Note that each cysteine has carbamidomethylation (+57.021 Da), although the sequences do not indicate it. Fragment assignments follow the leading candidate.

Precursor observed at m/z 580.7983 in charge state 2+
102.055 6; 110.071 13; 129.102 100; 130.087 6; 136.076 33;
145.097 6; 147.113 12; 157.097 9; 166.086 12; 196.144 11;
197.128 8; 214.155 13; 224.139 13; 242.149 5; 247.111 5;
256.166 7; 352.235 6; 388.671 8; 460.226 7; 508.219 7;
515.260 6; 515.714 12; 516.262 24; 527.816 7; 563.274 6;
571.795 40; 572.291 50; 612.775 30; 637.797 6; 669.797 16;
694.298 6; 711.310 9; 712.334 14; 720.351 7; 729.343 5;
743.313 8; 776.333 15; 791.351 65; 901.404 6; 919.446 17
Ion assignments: {"y1-H2O": 129.102, "y6": 791.351, "prec-H2O++": 571.795, "y7": 919.446, "b2-H2O": 224.139, "a2": 214.155, "y1": 147.113, "y4": 508.219, "y7++": 460.226, "y5": 694.298, "y1-NH3": 130.087, "b3-H2O": 352.235, "b2": 242.149}
Ranking:
#1 QLKPWNCSK	0.99
Elemental formula: C51H81N15O14S
Mass error: +1.1 ppm
Share of listed intensity explained: 47%
Measured neutral mass: 1159.582 Da
Order taken from the database: Q1-L2, N6-S8

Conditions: Cleaved with trypsin. Peptides were fragmented with HCD and the spectra were recorded on Orbitrap Exploris 480.